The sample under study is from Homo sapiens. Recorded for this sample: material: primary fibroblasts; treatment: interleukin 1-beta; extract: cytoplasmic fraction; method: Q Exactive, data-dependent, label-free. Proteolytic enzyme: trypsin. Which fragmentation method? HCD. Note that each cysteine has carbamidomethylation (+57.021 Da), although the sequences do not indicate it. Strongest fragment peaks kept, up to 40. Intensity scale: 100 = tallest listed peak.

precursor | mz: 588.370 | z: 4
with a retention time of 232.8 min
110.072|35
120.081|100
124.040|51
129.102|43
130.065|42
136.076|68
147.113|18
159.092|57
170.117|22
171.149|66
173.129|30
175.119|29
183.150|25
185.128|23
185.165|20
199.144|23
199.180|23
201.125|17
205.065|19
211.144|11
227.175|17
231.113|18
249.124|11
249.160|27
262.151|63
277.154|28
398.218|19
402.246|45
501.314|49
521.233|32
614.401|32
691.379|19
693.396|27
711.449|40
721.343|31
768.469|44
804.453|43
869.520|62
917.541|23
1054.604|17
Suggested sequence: VVFLKQLASGLLLVTGPLVLNR
Match probability: 90%
Other possibilities: -
Monoisotopic mass: 2349.4512 Da
Neutral mass: 2349.451 Da
Order taken from the database: F3-V14, L20-N21
Fragment annotation: F immonium (120.08); a2 (171.15); y1 (175.12); b2 (199.14); y3 (402.25); y4 (501.31); y5 (614.40); y6 (711.45); y7 (768.47); y8 (869.52)